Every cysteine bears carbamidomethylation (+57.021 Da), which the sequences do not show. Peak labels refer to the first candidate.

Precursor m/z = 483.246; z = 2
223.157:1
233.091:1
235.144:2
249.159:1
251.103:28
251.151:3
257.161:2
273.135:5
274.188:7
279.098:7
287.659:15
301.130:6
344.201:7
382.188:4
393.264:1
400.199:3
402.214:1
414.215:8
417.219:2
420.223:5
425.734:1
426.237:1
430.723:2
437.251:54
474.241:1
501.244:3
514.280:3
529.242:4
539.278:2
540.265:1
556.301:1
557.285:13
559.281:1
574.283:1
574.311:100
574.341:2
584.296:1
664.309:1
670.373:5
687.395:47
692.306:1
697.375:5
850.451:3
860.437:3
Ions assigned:
- y2, 274.188
- y3, 437.251
- y4, 574.311
- y4^2+, 287.659
- y5, 687.395
- y5^2+, 344.201
- y6, 850.451
- y6^2+, 425.734
- b2, 279.098
- b4, 529.242
- b5, 692.306
- y2-NH3, 257.161
- y3-NH3, 420.223
- y4-H2O, 556.301
- y4-NH3, 557.285
- y5-NH3, 670.373
- y6-NH3^2+, 417.219
- a2, 251.103
- a4, 501.244
- a5, 664.309
- prec-H2O^2+, 474.241
- int. LH-CO, 223.157
- int. LH, 251.151
- int. HY-CO, 273.135
- int. HY, 301.130
- int. HYV, 400.199
- int. YLH, 414.215
ID: DYLHYVR (very high, 99%)
Chemical formula: C45H64N12O12
Monoisotopic mass: 964.4767 Da
Share of listed intensity explained: 91%
Bonds covered: 5 of 6
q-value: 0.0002
Measured neutral mass: 964.477 Da
Stretches of unproven order: V6-R7

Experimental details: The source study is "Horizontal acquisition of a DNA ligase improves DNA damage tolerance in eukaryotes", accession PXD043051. The biological source of the sample is Adineta vaga. Recorded for this sample: material: whole animal soluble protein extract. The digesting enzyme was trypsin. Instrument: timsTOF Pro.